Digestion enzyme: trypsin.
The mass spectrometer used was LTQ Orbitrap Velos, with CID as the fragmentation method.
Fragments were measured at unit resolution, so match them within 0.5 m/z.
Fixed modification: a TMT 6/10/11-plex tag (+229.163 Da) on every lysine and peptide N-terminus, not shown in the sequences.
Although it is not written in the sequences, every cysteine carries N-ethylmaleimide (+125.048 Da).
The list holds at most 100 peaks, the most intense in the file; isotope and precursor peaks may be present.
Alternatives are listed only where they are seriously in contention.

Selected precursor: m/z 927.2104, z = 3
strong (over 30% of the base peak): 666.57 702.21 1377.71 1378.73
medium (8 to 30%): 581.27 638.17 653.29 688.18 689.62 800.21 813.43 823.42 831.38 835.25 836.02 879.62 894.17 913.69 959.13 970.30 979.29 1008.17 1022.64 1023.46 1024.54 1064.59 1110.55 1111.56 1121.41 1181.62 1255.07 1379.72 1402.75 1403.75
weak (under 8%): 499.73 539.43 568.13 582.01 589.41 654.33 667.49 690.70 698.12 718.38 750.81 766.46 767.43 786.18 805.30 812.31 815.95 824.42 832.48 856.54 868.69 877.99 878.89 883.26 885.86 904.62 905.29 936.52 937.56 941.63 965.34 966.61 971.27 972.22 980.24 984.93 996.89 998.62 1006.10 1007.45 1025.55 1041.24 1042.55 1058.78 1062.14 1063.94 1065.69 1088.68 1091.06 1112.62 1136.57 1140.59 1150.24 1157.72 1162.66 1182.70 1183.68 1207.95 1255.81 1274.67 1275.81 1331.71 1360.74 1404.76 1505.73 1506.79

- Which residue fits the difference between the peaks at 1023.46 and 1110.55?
  The step is 87.09; serine (S) has residue mass 87.03 and matches it.

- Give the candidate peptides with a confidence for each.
  RSEILLGYLGAPVASSIGLNGPLPR, 0.99

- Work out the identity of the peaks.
  b8++ (581.27); b9++ (638.17); y6 (653.29); y6 isotope (654.33); b10++ (666.57); y14++ (689.62); b11++ (702.21); y7 (766.46); y7 isotope (767.43); b13++ (800.21); y8 (823.42); y8 isotope (824.42); b14++ (835.25); y9 (936.52); b6 (941.63); b17++ (979.29); y10 (1023.46); y10 isotope (1024.54); b19++ (1064.59); y11 (1110.55); y11 isotope (1111.56); b20++ (1121.41); y12 (1181.62); y12 isotope (1182.70); b23++ (1255.07); b9 (1274.67); b10 (1331.71); y14 (1377.71); y14 isotope (1378.73); b11 (1402.75); y16 (1505.73); y16 isotope (1506.79)

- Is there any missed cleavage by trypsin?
  Total missed: 1 (after R1).

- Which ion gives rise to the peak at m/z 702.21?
  You are looking at b11++ at m/z 702.21, which corresponds to the first 11 residues (RSEILLGYLGA), charge 2+.

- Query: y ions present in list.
  y6, y7, y8, y9, y10, y11, y12, y14 and y16.